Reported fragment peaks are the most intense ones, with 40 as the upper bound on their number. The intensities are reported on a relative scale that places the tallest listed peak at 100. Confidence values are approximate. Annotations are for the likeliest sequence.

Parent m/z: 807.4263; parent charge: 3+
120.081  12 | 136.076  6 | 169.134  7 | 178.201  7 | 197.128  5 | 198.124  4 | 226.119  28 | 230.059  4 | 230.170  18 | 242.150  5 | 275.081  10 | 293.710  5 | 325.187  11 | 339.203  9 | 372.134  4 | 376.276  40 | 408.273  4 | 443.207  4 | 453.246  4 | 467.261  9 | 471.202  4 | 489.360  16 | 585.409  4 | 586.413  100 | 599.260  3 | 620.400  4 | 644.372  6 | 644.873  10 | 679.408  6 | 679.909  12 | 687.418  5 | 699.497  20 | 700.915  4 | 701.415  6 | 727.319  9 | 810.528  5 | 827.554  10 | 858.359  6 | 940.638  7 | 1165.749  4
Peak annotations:
376.28	y1 +K[TMT6plex]
489.36	y2 +L
586.41	y3 +P
293.71	y3^2+
699.50	y4 +L
827.55	y5 +Q
940.64	y6 +I
1165.75	y8 +PQ
275.08	b2 +C[Carbamidomethyl]N
372.13	b3 +P
471.20	b4 +V
599.26	b5 +Q
727.32	b7 +GA
858.36	b8 +M
810.53	y5-NH3
443.21	a4
169.13	int(PV-CO)
197.13	int(PV)
198.12	int(PQ-CO)
226.12	int(PQ)
242.15	int(QI)
325.19	int(PVQ)
339.20	int(PQI)
453.25	int(PVQGA)
467.26	int(PQIQ)
120.08	imm F
136.08	imm Y
230.17	tag ion
Peptide candidates:
- C[Carbamidomethyl]NPVQGAMYSFPQIQLPLK[TMT6plex] (prob. 0.99)
Modified residues: carbamidomethylation on C1 and a TMT 6/10/11-plex tag on K19
Formula: C107[13C]4H175N26[15N]O29S2
Monoisotopic mass: 2419.2595 Da
Bonds covered: 13 of 18
Species: Mus musculus
Precursor neutral mass: 2419.257 Da
Residues the ladder does not order: C1-N2, G6-A7, Y9-F11, P12-Q13

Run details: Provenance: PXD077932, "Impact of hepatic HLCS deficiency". The sample was obtained from Mus musculus. Digestion of the proteins employed trypsin. Note that the data were acquired on Orbitrap Fusion Lumos with HCD fragmentation.